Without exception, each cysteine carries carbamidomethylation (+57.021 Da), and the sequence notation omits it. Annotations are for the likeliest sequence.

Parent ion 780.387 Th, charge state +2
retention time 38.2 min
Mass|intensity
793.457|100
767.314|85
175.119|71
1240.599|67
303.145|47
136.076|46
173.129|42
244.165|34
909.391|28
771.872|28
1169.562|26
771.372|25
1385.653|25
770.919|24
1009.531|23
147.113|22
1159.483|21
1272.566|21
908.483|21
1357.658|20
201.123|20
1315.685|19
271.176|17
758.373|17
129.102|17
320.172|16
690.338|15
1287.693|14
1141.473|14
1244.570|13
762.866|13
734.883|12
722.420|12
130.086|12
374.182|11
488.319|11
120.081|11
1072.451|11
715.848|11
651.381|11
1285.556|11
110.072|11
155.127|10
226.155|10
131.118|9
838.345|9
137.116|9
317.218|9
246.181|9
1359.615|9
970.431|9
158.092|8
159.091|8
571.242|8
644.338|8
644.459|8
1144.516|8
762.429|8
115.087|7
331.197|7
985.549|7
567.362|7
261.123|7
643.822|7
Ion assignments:
175.12  y1
488.32  y4
651.38  y5
722.42  y6
793.46  y7
908.48  y8
1009.53  y9
1169.56  y10
1240.60  y11
320.17  b2
767.31  b6
838.35  b7
909.39  b8
1072.45  b9
1159.48  b10
1272.57  b11
1385.65  b12
158.09  y1-NH3
271.18  y2-NH3
690.34  y12-NH3++
303.15  b2-NH3
374.18  b3-NH3
1141.47  b10-H2O
571.24  b10-H2O++
1244.57  a11
1357.66  a12
771.87  precursor-NH3++
173.13  int(SL-CO)
201.12  int(SL)
136.08  imm Y
Peptide call: YRACTDAAYSLLR (almost certain)
Elemental formula: C67H106N20O21S
Calculated monoisotopic mass: 1558.7562 Da
Intensity explained: 67%
From protein: Kinesin-like protein KIF7 (KIF7, Q2M1P5)
Protein positions: 412-424
Measured neutral mass: 1558.759 Da
Order not shown by the fragments: Y1-R2

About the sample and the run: Sample source (organism): Homo sapiens. Sample conditions: strain: HEK293; material: cells; extract: total proteome; method: SILAC labelling; fraction: 03. Digest: trypsin. Fragmentation type: HCD.